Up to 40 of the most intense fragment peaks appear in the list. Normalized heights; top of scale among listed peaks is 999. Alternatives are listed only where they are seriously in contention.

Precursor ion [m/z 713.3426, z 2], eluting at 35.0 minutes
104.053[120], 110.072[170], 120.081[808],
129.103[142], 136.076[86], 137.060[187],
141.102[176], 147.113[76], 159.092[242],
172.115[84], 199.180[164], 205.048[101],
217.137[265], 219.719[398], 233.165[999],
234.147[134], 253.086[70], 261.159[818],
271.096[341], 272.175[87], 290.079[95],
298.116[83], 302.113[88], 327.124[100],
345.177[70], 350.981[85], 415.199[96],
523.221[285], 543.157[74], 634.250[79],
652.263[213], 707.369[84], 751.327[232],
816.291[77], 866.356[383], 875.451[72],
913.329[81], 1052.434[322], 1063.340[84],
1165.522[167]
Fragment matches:
y(1): 147.113
y(2): 234.147
y(4): 523.221
y(5): 652.263
y(6): 751.327
y(7): 866.356
y(8): 1052.434
y(9): 1165.522
b(2): 261.159
y(1)-H2O: 129.103
y(3)-H2O: 345.177
y(5)-H2O: 634.250
a(2): 233.165
int EC(+57.02): 290.079
int WD: 302.113
int LWD: 415.199
imm F: 120.081
imm W: 159.092
Suggested sequence: LFLWDVEC(+57.02)ESK, probability 99%
PTMs: carbamidomethylation on C8 | Molecular formula: C65H96N14O20S | Explained intensity: 64% | Backbone bonds with an ion: 8 of 10 | Protein match: U5 small nuclear ribonucleoprotein 40 kDa protein, putative (PF3D7_0822800, C0H4X1) | Protein positions: 104-114 | Measured neutral mass: 1424.671 Da

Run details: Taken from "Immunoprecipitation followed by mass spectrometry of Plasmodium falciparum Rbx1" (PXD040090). This sample is of Plasmodium falciparum 3D7 origin. The sample: genotype: episomal PfRbx1-myc expression; treatment: Myc-Trap immunoprecipitation; extract: anti-Myc immunoprecipitate eluate. Protease used: trypsin. Data were collected with HCD fragmentation on Q Exactive HF.